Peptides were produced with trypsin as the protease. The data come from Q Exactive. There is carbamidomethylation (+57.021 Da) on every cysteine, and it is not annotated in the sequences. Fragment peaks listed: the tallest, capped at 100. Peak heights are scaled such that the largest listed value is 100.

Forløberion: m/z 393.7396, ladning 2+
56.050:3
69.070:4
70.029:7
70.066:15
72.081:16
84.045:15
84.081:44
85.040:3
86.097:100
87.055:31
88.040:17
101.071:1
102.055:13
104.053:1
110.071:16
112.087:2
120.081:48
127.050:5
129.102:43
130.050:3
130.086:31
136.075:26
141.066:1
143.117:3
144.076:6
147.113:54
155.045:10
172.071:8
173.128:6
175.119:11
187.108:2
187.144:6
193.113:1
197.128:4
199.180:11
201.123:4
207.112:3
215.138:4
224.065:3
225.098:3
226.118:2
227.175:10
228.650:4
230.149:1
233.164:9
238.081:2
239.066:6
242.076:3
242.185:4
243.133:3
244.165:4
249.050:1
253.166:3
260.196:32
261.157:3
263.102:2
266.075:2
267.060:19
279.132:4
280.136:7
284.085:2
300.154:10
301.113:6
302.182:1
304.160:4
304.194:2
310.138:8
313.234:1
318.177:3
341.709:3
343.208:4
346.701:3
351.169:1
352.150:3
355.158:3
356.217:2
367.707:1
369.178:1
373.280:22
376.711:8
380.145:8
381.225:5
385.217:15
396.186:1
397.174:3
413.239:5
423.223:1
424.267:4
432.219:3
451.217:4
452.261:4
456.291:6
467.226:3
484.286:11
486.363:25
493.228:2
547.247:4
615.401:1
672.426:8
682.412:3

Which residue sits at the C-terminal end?
Lysine [K].

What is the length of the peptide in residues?
The peptide has 7 residues.

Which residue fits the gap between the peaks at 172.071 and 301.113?
Taking the difference yields 129.042, in agreement with glutamate (E), residue mass 129.043.

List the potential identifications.
NGEILIK (confidence 98%)

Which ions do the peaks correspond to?
y1 = 147.113, y2 = 260.196, y3 = 373.280, y4 = 486.363, y5 = 615.401, y6 = 672.426, b2 = 172.071, b3 = 301.113, y1-H2O = 129.102, y1-NH3 = 130.086, y2-H2O = 242.185, b2-NH3 = 155.045, b3-NH3 = 284.085, b4-H2O = 396.186, b4-NH3 = 397.174, a1 = 87.055, a2 = 144.076, internal GEI = 300.154, internal EIL = 356.217, internal GEIL = 413.239, E-H2O immonium = 84.045, K-NH3 immonium = 84.081, L/I immonium = 86.097, E immonium = 102.055

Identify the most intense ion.
The ion at m/z 86.097 is L/I immonium, corresponding to the immonium ion of leucine or isoleucine.

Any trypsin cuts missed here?
Missed cleavages: none.

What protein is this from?
HSPA4 (MEDL_61078, A0A8S3UTD7), residues 111 to 117; it is shared, with other genes numbering 7.

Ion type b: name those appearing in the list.
b2 and b3.